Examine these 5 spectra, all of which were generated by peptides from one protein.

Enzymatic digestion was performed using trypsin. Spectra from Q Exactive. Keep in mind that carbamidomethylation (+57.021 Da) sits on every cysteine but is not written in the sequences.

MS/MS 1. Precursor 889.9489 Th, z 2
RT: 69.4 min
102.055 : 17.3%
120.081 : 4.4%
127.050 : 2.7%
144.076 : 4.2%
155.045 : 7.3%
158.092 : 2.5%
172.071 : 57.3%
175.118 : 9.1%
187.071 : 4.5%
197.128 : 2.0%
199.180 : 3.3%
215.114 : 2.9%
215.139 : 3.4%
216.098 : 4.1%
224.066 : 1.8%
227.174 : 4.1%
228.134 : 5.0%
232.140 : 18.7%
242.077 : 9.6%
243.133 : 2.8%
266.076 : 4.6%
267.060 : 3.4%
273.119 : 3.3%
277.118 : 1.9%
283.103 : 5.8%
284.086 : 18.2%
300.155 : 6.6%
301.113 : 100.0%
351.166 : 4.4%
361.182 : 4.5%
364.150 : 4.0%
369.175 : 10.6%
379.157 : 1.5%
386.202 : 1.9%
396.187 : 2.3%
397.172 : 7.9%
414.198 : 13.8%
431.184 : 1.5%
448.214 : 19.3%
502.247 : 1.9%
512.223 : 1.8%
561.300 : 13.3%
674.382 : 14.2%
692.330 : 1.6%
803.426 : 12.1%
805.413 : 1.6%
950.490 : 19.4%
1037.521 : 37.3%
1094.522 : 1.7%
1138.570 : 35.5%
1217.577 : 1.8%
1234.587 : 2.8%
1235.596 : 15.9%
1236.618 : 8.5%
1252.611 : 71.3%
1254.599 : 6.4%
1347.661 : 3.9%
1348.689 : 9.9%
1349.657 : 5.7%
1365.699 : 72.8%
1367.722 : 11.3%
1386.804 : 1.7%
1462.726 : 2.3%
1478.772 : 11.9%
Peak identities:
  102.055 imm(E)
  120.081 imm(F)
  144.076 a2
  155.045 b2-17
  158.092 y1-17
  172.071 b2
  175.118 y1
  187.071 GE internal
  199.180 IL-28 internal
  215.114 y2-17
  215.139 EI-28 internal
  216.098 NT internal
  227.174 IL internal
  228.134 LN internal
  232.140 y2
  243.133 EI internal
  273.119 a3
  277.118 FE internal
  283.103 b3-18
  284.086 b3-17
  300.155 GEI internal
  301.113 b3
  361.182 y3
  364.150 SFE internal
  386.202 a4
  396.187 b4-18
  397.172 b4-17
  414.198 b4
  431.184 y4-17
  448.214 y4
  561.300 y5
  674.382 y6
  803.426 y7
  950.490 y8
  1037.521 y9
  1138.570 y10
  1235.596 y11-17
  1252.611 y11
  1365.699 y12
  1478.772 y13
Candidate: NGEILNTSFELLSEGR, secure

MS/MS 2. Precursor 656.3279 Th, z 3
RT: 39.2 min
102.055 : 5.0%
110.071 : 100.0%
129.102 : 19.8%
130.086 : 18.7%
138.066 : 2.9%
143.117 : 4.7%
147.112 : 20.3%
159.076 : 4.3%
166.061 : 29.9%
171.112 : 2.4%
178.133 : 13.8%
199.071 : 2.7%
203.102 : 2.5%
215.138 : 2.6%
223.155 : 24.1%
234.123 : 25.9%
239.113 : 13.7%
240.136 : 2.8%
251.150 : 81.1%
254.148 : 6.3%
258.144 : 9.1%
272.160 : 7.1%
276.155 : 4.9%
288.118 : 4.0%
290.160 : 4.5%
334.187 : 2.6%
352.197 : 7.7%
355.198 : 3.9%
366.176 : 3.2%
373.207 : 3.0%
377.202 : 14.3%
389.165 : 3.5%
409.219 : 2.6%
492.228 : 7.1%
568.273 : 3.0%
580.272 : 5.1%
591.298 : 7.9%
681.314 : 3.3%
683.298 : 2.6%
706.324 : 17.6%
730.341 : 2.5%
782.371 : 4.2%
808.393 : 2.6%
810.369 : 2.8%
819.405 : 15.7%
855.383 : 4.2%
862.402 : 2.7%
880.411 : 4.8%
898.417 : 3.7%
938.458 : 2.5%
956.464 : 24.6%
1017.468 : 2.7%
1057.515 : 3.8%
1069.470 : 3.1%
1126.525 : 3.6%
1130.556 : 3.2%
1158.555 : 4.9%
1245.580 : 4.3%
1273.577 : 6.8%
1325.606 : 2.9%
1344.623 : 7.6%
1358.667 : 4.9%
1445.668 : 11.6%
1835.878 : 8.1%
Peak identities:
  102.055 imm(E)
  110.071 imm(H)
  129.102 y1-18
  130.086 y1-17
  143.117 GL-28 internal
  147.112 y1
  159.076 TG internal
  171.112 GL internal
  203.102 TT internal
  215.138 LT internal
  223.155 a2
  239.113 HT internal
  251.150 b2
  254.148 TGL-18 internal
  258.144 y2-18
  272.160 TGL internal
  276.155 y2
  288.118 TAD internal
  334.187 b3-18
  352.197 b3
  366.176 HLD internal
  373.207 TGLT internal
  377.202 y3
  389.165 TADT internal
  409.219 b4
  492.228 y4
  591.298 y5
  706.324 y6
  808.393 y15^2+
  819.405 y7
  938.458 y8-18
  956.464 y8
  1057.515 y9
  1130.556 b11-18
  1158.555 y10
  1273.577 y11
  1344.623 y12
  1358.667 b13-18
  1445.668 y13
  1835.878 y17-18
Candidate: LHTGLTADTTHLDVDTEK, secure

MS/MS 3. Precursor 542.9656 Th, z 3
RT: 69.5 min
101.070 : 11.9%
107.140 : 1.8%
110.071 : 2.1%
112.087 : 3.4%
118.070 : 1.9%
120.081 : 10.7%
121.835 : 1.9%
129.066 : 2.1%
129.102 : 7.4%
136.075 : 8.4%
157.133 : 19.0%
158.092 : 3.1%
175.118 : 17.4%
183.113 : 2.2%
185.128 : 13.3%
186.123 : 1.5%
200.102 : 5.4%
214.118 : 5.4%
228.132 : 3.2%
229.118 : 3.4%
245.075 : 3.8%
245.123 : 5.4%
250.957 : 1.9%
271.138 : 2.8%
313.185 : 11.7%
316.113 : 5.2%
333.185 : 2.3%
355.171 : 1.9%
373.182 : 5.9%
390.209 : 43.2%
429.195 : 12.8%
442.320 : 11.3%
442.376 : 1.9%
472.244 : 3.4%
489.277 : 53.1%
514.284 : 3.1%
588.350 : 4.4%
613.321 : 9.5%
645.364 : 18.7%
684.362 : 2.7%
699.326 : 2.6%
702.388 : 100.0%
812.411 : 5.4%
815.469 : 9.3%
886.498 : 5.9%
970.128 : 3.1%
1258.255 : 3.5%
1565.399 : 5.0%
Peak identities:
  101.070 imm(Q)
  112.087 imm(R-17)
  129.066 GA internal
  157.133 a2
  158.092 y1-17
  175.118 y1
  185.128 b2
  200.102 AQ internal
  214.118 GGV internal
  228.132 LGG internal
  229.118 DL internal
  245.075 ED internal
  245.123 y2-17
  271.138 AQA internal
  313.185 LAQ internal
  316.113 AED internal
  333.185 y3
  373.182 y4-17
  390.209 y4
  429.195 b4
  472.244 y5-17
  489.277 y5
  588.350 y6
  613.321 b6
  645.364 y7
  702.388 y8
  812.411 b8
  815.469 y9
  886.498 y10
Candidate: LAEDLAQALGGVVGASR, secure

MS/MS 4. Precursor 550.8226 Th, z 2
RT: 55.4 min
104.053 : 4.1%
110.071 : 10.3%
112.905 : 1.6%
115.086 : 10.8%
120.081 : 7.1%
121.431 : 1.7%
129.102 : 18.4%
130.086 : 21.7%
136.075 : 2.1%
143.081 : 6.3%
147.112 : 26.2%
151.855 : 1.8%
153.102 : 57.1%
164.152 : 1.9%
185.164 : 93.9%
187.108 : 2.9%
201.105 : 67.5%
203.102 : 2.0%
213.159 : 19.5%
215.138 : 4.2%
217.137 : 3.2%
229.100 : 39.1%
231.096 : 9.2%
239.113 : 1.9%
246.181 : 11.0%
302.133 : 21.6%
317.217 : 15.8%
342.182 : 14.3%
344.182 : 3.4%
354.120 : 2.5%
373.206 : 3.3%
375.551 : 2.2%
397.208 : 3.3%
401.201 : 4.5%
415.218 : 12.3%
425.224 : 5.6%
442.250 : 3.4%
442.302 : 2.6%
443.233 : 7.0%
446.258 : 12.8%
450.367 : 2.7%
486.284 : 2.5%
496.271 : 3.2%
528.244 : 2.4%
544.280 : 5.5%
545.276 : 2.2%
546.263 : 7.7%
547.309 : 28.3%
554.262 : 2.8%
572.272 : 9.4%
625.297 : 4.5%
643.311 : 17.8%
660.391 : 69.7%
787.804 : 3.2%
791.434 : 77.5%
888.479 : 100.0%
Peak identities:
  104.053 imm(M)
  129.102 y1-18
  130.086 y1-17
  147.112 y1
  185.164 a2
  201.105 PM-28 internal
  203.102 TE-28 internal
  213.159 b2
  215.138 LT internal
  229.100 PM internal
  231.096 TE internal
  246.181 y2
  302.133 TEA internal
  317.217 y3
  342.182 LPM internal
  344.182 LTE internal
  401.201 TEAV internal
  415.218 LTEA internal
  443.233 PMLT internal
  446.258 y4
  547.309 y5
  572.272 PMLTE internal
  643.311 PMLTEA internal
  660.391 y6
  791.434 y7
  888.479 y8
Candidate: VLPMLTEAVK, secure

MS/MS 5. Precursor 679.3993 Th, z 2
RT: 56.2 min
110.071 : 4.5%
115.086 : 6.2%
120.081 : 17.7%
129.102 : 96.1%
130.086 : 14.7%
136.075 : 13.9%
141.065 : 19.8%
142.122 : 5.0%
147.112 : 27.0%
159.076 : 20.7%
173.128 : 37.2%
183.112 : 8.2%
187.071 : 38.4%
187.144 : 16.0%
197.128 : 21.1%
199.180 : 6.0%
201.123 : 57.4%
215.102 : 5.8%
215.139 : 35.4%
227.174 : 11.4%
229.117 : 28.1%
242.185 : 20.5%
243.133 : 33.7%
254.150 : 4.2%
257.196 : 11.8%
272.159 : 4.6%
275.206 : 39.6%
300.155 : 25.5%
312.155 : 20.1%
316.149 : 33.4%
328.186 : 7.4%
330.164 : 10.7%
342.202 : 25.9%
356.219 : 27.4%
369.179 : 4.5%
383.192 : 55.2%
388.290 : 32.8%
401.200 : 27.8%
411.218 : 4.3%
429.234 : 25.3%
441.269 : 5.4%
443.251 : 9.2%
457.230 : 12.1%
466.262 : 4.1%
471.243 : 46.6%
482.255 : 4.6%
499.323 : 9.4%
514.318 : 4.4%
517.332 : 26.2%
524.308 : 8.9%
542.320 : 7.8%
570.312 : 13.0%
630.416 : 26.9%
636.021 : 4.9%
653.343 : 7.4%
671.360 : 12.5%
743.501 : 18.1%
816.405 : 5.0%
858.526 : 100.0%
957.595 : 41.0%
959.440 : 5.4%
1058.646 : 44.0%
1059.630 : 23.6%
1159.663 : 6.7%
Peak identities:
  129.102 y1-18
  130.086 y1-17
  147.112 y1
  159.076 a2
  173.128 TV-28 internal
  183.112 TV-18 internal
  187.071 b2
  187.144 IT-28 internal
  197.128 IT-18 internal
  199.180 IL-28 internal
  201.123 TV internal
  215.102 VD internal
  215.139 IT internal
  227.174 IL internal
  229.117 DI internal
  242.185 IK internal
  243.133 LE internal
  257.196 y2-18
  272.159 a3
  275.206 y2
  300.155 b3
  312.155 DIT-18 internal
  316.149 TVD internal
  328.186 VDI internal
  330.164 DIT internal
  342.202 DIL internal
  356.219 ILE internal
  383.192 b4-18
  388.290 y3
  401.200 b4
  429.234 DITV internal
  441.269 VDIL internal
  471.243 DILE internal
  482.255 b5-18
  499.323 y4-18
  517.332 y4
  630.416 y5
  743.501 y6
  858.526 y7
  957.595 y8
  1058.646 y9
Candidate: ADITVDILEIKK, secure

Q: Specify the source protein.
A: Electron transfer flavoprotein subunit alpha (HMPREF9195_00090, A0AA87NNY1, Treponema medium).

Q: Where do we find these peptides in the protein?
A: NGEILNTSFELLSEGR (22-37), LHTGLTADTTHLDVDTEK (123-140), ADITVDILEIKK (221-232), LAEDLAQALGGVVGASR (263-279), VLPMLTEAVK (352-361).

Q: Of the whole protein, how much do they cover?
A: 20% of the protein: 73 of 367 residues.